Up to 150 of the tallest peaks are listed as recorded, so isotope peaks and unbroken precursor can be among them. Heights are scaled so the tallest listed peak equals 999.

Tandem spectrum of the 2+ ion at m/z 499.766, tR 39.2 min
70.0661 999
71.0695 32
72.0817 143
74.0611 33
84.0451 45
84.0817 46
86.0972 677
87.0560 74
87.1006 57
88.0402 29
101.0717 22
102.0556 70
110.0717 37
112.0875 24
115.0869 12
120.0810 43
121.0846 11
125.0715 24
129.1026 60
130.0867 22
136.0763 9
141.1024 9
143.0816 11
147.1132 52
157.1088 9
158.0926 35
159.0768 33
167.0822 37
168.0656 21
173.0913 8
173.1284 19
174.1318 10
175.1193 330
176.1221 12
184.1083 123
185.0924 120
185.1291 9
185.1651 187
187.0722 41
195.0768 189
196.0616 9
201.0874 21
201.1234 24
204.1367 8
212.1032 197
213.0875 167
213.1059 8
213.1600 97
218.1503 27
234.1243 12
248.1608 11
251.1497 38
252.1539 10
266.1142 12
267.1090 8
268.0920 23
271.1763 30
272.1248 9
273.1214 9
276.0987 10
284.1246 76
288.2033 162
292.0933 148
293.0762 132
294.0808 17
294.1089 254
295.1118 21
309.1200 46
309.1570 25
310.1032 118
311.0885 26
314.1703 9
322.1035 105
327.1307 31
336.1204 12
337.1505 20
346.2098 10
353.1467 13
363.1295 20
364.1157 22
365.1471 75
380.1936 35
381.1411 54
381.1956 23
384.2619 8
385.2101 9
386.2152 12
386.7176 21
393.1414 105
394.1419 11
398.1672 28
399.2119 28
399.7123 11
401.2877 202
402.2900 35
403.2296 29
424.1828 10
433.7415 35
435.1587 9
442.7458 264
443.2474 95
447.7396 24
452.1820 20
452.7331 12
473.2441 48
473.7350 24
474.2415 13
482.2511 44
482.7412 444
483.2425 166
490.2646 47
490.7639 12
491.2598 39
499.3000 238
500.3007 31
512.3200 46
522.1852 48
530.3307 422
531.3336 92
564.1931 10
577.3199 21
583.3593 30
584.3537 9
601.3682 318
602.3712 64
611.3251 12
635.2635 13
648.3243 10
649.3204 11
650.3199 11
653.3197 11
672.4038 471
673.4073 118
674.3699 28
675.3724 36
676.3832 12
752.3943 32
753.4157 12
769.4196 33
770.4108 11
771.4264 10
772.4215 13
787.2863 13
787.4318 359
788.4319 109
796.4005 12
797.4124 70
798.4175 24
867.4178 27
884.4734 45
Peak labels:
175.1193	y1
288.2033	y2
401.2877	y3
530.3307	y4
601.3682	y5
672.4038	y6
787.4318	y7
442.7458	y8++
212.1032	b2
327.1307	b3
398.1672	b4
157.1088	y1-H2O
158.0926	y1-NH3
271.1763	y2-NH3
384.2619	y3-NH3
512.3200	y4-H2O
583.3593	y5-H2O
769.4196	y7-H2O
770.4108	y7-NH3
385.2101	y7-H2O++
433.7415	y8-H2O++
195.0768	b2-NH3
309.1200	b3-H2O
310.1032	b3-NH3
381.1411	b4-NH3
452.1820	b5-NH3
87.0560	a1
184.1083	a2
115.0869	int. AA-CO
143.0816	int. AA
159.0768	int. DA-CO
173.0913	int. AE-CO
185.0924	int. PD-CO
187.0722	int. DA
201.0874	int. AE
213.0875	int. PD
272.1248	int. AAE
284.1246	int. PDA
314.1703	int. AEL
70.0661	immonium P
84.0451	immonium E-H2O
86.0972	immonium L/I
88.0402	immonium D
102.0556	immonium E
112.0875	immonium R-NH3
71.0695	immonium P M+1
87.1006	immonium L/I M+1
176.1221	y1 M+1
213.1059	b2 M+1
402.2900	y3 M+1
443.2474	y8++ M+1
531.3336	y4 M+1
602.3712	y5 M+1
673.4073	y6 M+1
788.4319	y7 M+1
Plausible peptides:
- NPDAAELIR [0.99]
Chemical formula: C42H71N13O15
Intensity explained: 63%
Cleavages seen: 8 of 8
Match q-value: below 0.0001
Order taken from the database: none

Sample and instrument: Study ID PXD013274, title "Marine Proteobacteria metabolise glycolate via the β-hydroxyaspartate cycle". The specimen is from Paracoccus denitrificans PD1222. The sample was digested using trypsin. The mass spectrometer was Q Exactive.